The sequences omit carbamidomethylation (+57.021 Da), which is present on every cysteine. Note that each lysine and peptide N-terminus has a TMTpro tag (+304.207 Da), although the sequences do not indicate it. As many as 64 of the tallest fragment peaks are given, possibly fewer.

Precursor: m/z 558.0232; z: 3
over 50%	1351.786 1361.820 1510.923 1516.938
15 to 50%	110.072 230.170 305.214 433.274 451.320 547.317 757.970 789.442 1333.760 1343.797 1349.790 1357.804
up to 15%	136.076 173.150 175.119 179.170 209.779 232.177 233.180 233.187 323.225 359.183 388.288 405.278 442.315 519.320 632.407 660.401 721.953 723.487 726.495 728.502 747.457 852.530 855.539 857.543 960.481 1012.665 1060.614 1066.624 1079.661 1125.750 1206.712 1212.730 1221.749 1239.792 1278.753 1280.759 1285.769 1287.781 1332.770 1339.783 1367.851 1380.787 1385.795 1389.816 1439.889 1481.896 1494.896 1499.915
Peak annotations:
| m/z | ion |
|---|---|
| 451.32 | y1 |
| 442.32 | y2++ |
| 1012.67 | y3 |
| 1125.75 | y4 |
| 547.32 | b3 |
| 660.40 | b4 |
| 789.44 | b5 |
| 1221.75 | b6 |
| 519.32 | a3 |
| 632.41 | a4 |
| 305.21 | cleaved tag |
Peptide call: GNALEKK (0.85); or GANLEKK (0.05)
Two adjacent residues could be the other way round.
Mods: only the fixed ones; Elemental formula: C56[13C]21H133N13[15N]6O20; Calculated monoisotopic mass: 1671.0501 Da; Error: -1.4 ppm; Share of listed intensity explained: 14%; Cleavages seen: 4 of 6; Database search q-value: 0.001; Organism: Homo sapiens; Measured neutral mass: 1671.048 Da; Residues whose order the peaks leave open: G1-A3

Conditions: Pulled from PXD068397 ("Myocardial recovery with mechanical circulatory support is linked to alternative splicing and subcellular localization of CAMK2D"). Biological source: Homo sapiens. The proteins underwent trypsin digestion. The experiment used Q Exactive HF-X as its mass spectrometer. Processing: isotope clusters collapsed and converted to charge 1; other peaks left as measured.